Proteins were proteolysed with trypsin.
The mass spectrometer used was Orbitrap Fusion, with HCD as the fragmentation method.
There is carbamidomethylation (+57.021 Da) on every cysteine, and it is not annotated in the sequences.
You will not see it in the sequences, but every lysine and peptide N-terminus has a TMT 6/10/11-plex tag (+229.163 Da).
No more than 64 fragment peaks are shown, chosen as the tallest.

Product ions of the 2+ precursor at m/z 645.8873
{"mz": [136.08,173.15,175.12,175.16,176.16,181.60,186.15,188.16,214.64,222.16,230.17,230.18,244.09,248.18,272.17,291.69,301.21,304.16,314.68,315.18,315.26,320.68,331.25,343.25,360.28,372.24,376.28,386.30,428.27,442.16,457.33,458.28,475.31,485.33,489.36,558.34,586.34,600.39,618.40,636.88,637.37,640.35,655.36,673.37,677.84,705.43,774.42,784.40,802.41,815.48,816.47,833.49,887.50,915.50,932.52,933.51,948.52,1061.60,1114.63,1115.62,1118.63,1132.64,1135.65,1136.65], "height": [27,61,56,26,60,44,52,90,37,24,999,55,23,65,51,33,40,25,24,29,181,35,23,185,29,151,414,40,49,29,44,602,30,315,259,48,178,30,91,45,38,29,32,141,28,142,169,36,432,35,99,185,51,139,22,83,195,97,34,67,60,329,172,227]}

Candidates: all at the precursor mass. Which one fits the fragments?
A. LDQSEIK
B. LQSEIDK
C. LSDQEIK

A

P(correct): 99%
Fragment ions:
376.28  y1
489.36  y2
618.40  y3
705.43  y4
833.49  y5
948.52  y6
343.25  b1
458.28  b2
586.34  b3
673.37  b4
802.41  b5
915.50  b6
600.39  y3-H2O
815.48  y5-H2O
816.47  y5-NH3
655.36  b4-H2O
784.40  b5-H2O
315.26  a1
558.34  a3
774.42  a5
887.50  a6
636.88  p-H2O++
637.37  p-NH3++
244.09  int(DQ)
230.17  tag ion